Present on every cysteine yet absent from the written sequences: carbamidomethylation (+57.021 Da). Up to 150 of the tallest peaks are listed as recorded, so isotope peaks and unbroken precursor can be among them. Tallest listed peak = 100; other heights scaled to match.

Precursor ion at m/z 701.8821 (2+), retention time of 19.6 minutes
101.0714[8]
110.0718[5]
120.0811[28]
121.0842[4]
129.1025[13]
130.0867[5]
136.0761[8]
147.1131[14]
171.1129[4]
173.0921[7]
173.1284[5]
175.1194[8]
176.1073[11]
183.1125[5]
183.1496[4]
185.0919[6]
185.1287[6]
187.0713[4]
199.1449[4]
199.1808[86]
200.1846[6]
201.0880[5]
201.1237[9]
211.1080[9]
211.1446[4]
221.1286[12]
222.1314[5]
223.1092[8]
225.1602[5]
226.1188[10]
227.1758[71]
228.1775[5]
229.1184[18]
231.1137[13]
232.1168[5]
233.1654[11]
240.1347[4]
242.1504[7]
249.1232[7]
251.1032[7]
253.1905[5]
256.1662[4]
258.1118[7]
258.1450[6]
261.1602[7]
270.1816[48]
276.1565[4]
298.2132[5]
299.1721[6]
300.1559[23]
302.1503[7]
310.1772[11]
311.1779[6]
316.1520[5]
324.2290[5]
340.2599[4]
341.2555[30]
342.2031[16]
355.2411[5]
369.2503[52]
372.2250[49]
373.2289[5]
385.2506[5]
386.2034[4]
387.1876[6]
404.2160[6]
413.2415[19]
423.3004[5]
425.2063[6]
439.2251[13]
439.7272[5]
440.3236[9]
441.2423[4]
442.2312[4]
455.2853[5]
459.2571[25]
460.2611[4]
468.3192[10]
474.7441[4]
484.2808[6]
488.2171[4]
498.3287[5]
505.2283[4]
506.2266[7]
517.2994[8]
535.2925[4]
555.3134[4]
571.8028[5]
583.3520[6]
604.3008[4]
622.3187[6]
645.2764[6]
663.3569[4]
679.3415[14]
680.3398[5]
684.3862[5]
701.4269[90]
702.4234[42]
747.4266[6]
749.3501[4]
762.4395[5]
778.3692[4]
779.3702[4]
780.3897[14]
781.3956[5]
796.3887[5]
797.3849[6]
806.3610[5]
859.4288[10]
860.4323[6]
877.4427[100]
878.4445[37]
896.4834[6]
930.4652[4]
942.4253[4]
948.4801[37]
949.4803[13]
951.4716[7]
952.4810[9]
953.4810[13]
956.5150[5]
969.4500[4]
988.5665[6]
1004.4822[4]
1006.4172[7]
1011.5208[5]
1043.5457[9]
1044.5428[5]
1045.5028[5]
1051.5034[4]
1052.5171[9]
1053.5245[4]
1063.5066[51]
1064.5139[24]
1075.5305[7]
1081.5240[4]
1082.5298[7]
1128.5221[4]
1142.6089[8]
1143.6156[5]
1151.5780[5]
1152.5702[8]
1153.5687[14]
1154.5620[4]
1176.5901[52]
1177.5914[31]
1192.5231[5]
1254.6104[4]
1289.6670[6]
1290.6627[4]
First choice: ILLDAPTGYSPQK
Chance of being right: 0.99
Modifications: none | Elemental formula: C64H103N15O20 | Monoisotopic mass: 1401.7504 Da | Precursor mass error: -0.5 ppm | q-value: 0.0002 | Organism: Vibrio cholerae
Interpreted peaks:
  101.07 Imm-Q
  129.10 y1-H2O
  130.09 y1-NH3
  136.08 Imm-Y
  147.11 y1
  185.09 internal SP
  187.07 internal DA
  199.18 a2
  200.18 a2 isotope
  201.12 internal LD-CO
  223.11 internal YS-CO
  226.12 internal PQ
  227.18 b2
  228.18 b2 isotope
  229.12 internal LD
  251.10 internal YS
  258.15 y2-NH3
  300.16 internal LDA
  340.26 b3
  342.20 internal LLD
  372.23 y3
  373.23 y3 isotope
  413.24 internal LLDA
  439.23 y8 2+
  439.73 y8 2+ isotope
  441.24 y4-H2O
  442.23 y4-NH3
  455.29 b4
  459.26 y4
  460.26 y4 isotope
  474.74 y9 2+
  506.23 internal PTGYS
  622.32 y5
  679.34 y6
  680.34 y6 isotope
  780.39 y7
  781.40 y7 isotope
  859.43 y8-H2O
  860.43 y8-H2O isotope
  877.44 y8
  878.44 y8 isotope
  930.47 y9-H2O
  948.48 y9
  949.48 y9 isotope
  1045.50 y10-H2O
  1063.51 y10
  1064.51 y10 isotope
  1176.59 y11
  1177.59 y11 isotope
  1289.67 y12
  1290.66 y12 isotope

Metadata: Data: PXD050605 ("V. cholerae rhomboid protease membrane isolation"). The sample comes from Vibrio cholerae O1 biovar El Tor str. N16961. The sample: strain: N16961; material: membrane fraction; fraction: gel band 10. Proteins were subjected to digestion with trypsin. The experiment used Orbitrap Fusion Lumos as its mass spectrometer.